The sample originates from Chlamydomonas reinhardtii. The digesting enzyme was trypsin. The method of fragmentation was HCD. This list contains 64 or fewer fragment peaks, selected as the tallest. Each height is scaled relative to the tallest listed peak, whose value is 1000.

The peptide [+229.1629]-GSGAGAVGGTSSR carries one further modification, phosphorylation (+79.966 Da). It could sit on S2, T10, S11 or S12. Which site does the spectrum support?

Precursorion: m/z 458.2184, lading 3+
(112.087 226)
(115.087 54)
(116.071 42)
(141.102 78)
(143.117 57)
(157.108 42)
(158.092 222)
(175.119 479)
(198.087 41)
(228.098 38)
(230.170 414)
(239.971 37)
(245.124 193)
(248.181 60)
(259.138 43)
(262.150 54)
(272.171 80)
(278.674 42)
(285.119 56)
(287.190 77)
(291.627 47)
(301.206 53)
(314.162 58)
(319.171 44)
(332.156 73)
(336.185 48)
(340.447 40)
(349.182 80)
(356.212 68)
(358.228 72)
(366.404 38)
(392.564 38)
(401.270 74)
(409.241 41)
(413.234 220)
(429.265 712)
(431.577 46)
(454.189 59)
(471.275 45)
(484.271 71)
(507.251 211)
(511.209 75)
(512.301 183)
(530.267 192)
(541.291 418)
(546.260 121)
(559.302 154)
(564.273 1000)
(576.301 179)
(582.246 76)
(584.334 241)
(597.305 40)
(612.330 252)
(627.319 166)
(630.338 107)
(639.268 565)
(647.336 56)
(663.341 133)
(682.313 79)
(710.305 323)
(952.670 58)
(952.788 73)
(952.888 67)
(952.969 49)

y6 at 564.273, b5 at 639.268 and b6 at 710.305 will fit S2 but will not fit T10. y6 at 564.273, b5 at 639.268 and b6 at 710.305 will fit S2 but will not fit S11. The modification must be on S2, not on S12, to fit y6 at 564.273, b5 at 639.268 and b6 at 710.305. The peptide is [+229.1629]-GS[+79.9663]GAGAVGGTSSR; the site is S2.

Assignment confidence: firm
Marked peaks: 175.119: y1, 262.150: y2, 349.182: y3, 507.251: y5, 564.273: y6, 663.341: y7, 287.190: b1, 454.189: b2, 511.209: b3, 582.246: b4, 639.268: b5, 710.305: b6, 157.108: y1-H2O, 158.092: y1-NH3, 245.124: y2-NH3, 332.156: y3-NH3, 546.260: y6-H2O, 356.212: b2-H3PO4, 413.234: b3-H3PO4, 484.271: b4-H3PO4, 541.291: b5-H3PO4, 612.330: b6-H3PO4, 682.313: a6, 112.087: immonium R-NH3, 230.170: cleaved tag